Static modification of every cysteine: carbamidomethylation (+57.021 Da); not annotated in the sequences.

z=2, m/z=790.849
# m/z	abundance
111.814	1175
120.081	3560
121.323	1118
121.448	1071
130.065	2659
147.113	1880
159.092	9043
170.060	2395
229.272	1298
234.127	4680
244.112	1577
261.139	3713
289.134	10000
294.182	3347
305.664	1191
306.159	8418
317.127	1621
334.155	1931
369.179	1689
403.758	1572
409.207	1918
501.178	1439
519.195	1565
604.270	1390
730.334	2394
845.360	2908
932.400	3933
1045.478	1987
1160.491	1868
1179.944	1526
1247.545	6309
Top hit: WFSDLSDSSFDFK
Posterior probability: 0.99
PTMs: none
Theoretical neutral mass: 1579.6831 Da
Matched intensity: 54%
Cleavages seen: 9 of 12
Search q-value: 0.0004
Organism: Homo sapiens
Measured neutral mass: 1579.683 Da
Residues whose order the peaks leave open: W1-F2, S8-F10
What each peak is: 120.081 imm(F), 147.113 y1, 159.092 imm(W), 294.182 y2, 306.159 a2, 334.155 b2, 409.207 y3, 730.334 y6, 845.360 y7, 932.400 y8, 1045.478 y9, 1160.491 y10, 1247.545 y11

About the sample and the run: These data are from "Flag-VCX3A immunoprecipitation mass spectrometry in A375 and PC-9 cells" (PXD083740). The biological source of the sample is Homo sapiens. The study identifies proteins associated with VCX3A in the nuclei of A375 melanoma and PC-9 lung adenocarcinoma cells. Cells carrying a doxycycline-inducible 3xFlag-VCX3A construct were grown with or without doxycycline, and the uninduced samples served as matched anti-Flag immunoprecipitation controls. Conditions of this sample: material: nuclear extract; genotype: doxycycline-inducible 3xFlag-VCX3A; extract: anti-Flag immunoprecipitate. Proteolysis was carried out with trypsin. The measurements used Q Exactive HF as the mass spectrometer and HCD for fragmentation.